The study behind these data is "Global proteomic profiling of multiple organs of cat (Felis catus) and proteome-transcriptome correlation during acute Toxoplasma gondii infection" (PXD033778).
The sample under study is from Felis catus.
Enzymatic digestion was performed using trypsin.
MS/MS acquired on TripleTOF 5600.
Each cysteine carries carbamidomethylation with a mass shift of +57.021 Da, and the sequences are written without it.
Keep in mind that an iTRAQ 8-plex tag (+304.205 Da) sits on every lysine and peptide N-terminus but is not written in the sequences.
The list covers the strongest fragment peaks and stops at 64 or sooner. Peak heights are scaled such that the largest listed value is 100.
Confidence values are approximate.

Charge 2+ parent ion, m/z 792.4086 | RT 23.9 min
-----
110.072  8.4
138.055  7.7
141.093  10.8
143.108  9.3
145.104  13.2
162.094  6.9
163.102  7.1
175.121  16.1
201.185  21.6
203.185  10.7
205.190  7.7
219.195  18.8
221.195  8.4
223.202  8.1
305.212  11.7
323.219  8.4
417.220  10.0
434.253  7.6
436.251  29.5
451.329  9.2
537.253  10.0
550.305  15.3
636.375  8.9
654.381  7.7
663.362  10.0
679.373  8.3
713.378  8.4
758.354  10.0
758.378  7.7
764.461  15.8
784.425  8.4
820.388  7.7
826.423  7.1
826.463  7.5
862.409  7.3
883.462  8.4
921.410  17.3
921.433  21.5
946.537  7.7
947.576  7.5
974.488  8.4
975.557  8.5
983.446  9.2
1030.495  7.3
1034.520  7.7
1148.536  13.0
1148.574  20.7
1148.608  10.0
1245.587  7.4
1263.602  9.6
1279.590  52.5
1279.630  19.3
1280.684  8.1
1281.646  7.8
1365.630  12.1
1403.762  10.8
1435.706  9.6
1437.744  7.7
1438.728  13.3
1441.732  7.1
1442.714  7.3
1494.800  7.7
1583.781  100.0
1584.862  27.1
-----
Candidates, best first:
#1 MNLYGFHGGQR | secure
Mods: only the fixed ones | Calculated mass: 1582.7981 Da | Precursor error: +2.8 ppm | From protein: Tenascin XB (TNXB, A0ABI7YZP1) | Neutral mass: 1582.803 Da | Stretches of unproven order: F6-H7
Matched peaks: H immonium = 110.072, y1 = 175.121, intact tag = 305.212, y4 = 417.220, b1 = 436.251, y5-17 = 537.253, b2 = 550.305, y7 = 758.378, b4 = 826.463, b5 = 883.462, y8 = 921.433, y9 = 1034.520, y10 = 1148.574, b9-18 = 1263.602, b9 = 1281.646